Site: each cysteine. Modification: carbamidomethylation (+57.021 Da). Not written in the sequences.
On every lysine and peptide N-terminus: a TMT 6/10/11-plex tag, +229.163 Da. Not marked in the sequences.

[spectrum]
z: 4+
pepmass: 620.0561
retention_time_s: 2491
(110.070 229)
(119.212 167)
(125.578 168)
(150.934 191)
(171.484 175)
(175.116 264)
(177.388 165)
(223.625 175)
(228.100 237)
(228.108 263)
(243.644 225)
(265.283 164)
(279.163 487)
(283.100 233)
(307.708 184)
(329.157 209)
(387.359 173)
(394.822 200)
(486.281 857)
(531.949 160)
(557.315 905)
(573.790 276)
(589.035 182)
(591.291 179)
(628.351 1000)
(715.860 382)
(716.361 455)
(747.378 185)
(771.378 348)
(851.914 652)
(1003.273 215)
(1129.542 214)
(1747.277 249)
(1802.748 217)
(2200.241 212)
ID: QQAAM[Oxidation]GSQGNLSAEVEQATRR, probability 0.90
Calculated mass: 2476.2291 Da
Precursor error: -13.6 ppm
Intensity explained: 51%
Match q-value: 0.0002
Protein match: V-type proton ATPase subunit G 2 (Atp6v1g2, Q9WTT4)
Protein positions: 59-79
Precursor neutral mass: 2476.195 Da
Residues the ladder does not order: Q1-Q2, G6-Q8, G9-L11, S12-R20
Labelled peaks:
- y1, 175.116
- b2, 486.281
- b3, 557.315
- y10 2+, 573.790
- b4, 628.351
- y13 2+, 715.860
- y13 2+ iso1, 716.361
- y14-NH3 2+, 771.378
- y16 2+, 851.914
- y10-NH3, 1129.542

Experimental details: The material is from Mus musculus. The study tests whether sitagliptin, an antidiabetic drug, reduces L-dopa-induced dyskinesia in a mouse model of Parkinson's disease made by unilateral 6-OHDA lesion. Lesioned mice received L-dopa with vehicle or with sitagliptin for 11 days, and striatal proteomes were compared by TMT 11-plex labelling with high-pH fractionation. The sample: run type: fraction series; material: striatum; mixed conditions: vehicle + L-dopa and sitagliptin + L-dopa; fraction: fraction 09. Protease used: trypsin. The measurements used Orbitrap Exploris 240 as the mass spectrometer and HCD for fragmentation.